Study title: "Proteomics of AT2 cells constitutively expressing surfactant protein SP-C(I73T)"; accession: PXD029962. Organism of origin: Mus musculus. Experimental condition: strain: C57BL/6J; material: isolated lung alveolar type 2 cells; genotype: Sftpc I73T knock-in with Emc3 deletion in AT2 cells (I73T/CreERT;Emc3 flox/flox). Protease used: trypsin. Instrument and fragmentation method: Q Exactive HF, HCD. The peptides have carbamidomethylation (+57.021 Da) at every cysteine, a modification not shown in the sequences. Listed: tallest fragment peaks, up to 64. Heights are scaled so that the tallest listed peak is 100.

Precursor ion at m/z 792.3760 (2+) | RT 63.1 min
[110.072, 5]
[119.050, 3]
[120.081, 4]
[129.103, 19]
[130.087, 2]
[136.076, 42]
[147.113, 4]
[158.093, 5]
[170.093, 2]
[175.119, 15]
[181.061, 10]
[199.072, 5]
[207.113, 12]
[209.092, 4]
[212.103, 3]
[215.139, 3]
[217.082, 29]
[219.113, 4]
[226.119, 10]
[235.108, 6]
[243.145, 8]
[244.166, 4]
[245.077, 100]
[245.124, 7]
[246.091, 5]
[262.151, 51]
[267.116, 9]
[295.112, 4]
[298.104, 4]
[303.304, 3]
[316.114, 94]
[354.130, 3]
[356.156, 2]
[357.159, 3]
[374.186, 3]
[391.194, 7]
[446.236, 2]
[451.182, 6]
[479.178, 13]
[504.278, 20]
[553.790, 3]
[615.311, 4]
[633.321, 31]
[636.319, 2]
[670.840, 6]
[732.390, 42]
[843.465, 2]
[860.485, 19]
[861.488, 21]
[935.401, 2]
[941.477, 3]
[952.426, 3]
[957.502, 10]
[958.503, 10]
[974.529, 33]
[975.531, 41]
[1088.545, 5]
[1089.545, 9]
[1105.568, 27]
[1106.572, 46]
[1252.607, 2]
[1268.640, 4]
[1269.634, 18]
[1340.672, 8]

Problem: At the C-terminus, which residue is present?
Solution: That is arginine (R).

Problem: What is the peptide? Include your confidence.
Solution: DEAYMNKVELESR [0.99]

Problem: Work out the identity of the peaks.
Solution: 245.077: b2, 316.114: b3, 262.151: y2, 136.076: imm. Y, 732.390: y6, 974.529: y8, 633.321: y5, 217.082: a2, 1105.568: y9, 861.488: y7+i, 504.278: y4, 860.485: y7, 175.119: y1, 479.178: b4, 207.113: int. AY-28, 958.503: y8-17+i, 957.502: y8-17, 267.116: int. YM-28, 243.145: int. NK, 391.194: y3, 245.124: y2-17, 451.182: a4, 235.108: int. AY, 246.091: int. MN, 158.093: y1-17, 1088.545: y9-17, 1268.640: y10, 298.104: b3-18, 615.311: y5-18, 295.112: int. YM, 374.186: int. MNK, 843.465: y7-17

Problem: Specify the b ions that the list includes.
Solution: b2, b3 and b4.